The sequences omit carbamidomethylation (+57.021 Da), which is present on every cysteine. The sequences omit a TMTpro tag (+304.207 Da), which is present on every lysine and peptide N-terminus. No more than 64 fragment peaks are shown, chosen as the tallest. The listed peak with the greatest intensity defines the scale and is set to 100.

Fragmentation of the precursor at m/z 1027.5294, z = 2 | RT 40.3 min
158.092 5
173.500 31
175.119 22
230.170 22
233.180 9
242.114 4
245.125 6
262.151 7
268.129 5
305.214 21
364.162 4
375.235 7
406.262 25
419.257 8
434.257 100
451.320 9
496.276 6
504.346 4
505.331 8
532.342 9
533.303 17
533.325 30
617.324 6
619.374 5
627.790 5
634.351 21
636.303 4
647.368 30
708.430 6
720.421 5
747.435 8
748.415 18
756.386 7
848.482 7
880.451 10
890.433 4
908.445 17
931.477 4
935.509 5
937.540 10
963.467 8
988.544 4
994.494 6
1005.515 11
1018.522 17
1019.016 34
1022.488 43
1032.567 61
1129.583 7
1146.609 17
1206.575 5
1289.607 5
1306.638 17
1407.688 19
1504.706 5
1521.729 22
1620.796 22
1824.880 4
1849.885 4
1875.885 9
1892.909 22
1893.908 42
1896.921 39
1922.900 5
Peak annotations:
- y1, 175.119
- y2, 262.151
- y3, 375.235
- y5, 533.303
- y6, 634.351
- y7, 747.435
- y8, 848.482
- y9, 935.509
- y10, 1032.567
- y11, 1146.609
- y12, 1306.638
- y13, 1407.688
- y15, 1620.796
- b1, 434.257
- b2, 533.325
- b3, 647.368
- b4, 748.415
- b5, 908.445
- b6, 1022.488
- b8, 1206.575
- y1-NH3, 158.092
- y2-NH3, 245.125
- y6-NH3, 617.324
- y11-NH3, 1129.583
- b5-H2O, 890.433
- b9-H2O, 1289.607
- a1, 406.262
- a2, 505.331
- a3, 619.374
- a4, 720.421
- a5, 880.451
- a6, 994.494
- p-H2O^2, 1018.522
- p-NH3^2, 1019.016
- tag ion, 305.214
Matches:
1. EVNTCNPSTITGTLSR: 99%
Molecular formula: C78[13C]7H145N23[15N]2O31S | Precursor error: +0.4 ppm | Backbone bonds with an ion: 14 of 15 | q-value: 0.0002 | From protein: Adhesion G protein-coupled receptor B2 (Adgrb2, D3ZN99) | Residues the ladder does not order: G12-T13

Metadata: Taxonomy: Rattus norvegicus. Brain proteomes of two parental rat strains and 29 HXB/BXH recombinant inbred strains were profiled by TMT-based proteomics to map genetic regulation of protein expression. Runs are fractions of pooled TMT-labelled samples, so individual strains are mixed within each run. Sample details: material: whole brain. Peptides were produced with trypsin as the protease. Acquisition: HCD on Orbitrap Fusion.